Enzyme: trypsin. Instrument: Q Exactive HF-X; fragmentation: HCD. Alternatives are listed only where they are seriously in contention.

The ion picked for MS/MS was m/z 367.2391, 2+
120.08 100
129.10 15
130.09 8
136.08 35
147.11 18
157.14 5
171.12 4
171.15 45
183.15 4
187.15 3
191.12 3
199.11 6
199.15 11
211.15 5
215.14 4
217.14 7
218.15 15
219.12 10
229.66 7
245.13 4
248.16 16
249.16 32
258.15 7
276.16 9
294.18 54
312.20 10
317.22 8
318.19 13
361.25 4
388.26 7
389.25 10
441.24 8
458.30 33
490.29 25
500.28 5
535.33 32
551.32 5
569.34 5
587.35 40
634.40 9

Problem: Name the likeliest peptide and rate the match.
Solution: VVFAVAK
ID confidence: 0.99

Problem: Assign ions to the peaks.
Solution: [(147.11, "y1 +K"), (218.15, "y2 +A"), (317.22, "y3 +V"), (388.26, "y4 +A"), (535.33, "y5 +F"), (634.40, "y6 +V"), (199.15, "b2 +VV"), (129.10, "y1-18"), (130.09, "y1-17"), (171.15, "a2"), (171.12, "internal-AV"), (191.12, "internal-FA-28"), (219.12, "internal-FA"), (318.19, "internal-VFA"), (120.08, "imm F")]

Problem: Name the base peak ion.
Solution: That peak, m/z 120.08, is imm F: the immonium ion of phenylalanine.

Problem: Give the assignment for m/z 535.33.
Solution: The annotation at m/z 535.33 is y5, which stands for the last 5 residues (FAVAK), charge 1+.